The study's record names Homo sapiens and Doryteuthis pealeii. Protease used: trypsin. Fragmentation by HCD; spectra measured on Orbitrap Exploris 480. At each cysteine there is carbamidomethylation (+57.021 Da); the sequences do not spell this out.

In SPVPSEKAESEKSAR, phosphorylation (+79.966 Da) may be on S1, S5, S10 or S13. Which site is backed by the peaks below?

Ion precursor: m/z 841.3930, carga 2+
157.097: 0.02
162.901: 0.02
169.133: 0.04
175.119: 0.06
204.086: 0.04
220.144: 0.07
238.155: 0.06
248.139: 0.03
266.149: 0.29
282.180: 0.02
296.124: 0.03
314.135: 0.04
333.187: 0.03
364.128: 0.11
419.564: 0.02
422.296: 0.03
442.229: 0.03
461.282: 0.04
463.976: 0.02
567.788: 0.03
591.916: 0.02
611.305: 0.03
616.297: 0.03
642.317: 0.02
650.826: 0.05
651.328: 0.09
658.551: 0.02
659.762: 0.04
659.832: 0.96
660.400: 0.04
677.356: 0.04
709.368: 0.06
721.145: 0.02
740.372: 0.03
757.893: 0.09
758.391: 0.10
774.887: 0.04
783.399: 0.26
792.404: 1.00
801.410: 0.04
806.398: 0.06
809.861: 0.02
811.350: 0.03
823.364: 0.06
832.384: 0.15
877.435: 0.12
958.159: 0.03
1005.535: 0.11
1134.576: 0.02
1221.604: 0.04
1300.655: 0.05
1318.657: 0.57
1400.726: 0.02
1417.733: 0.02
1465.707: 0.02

Answer: S1 (S[Phospho]PVPSEKAESEKSAR). Take b3 at 364.128, y12++ at 659.832 and y12 at 1318.657: this evidence fits S1 and not S5. The ions y12++ at 659.832, y8 at 877.435 and y12 at 1318.657 fit S1 and not S10. When tested against y12++ at 659.832, y8 at 877.435 and y12 at 1318.657, the placement at S1 holds and the placement at S13 does not.

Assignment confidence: 99%
What each peak is: 175.119 y1 | 266.149 b3-H3PO4 | 296.124 internal PSE-H2O | 314.135 internal PSE | 333.187 y3 | 364.128 b3 | 442.229 internal PSEK | 461.282 y4 | 567.788 y10++ | 611.305 y11++ | 650.826 y12-H2O++ | 659.832 y12++ | 677.356 y6 | 709.368 y13++ | 757.893 y14++ | 758.391 y14++ isotope | 792.404 precursor-H3PO4++ | 806.398 y7 | 832.384 precursor-H2O++ | 877.435 y8 | 1005.535 y9 | 1134.576 y10 | 1221.604 y11 | 1300.655 y12-H2O | 1318.657 y12 | 1417.733 y13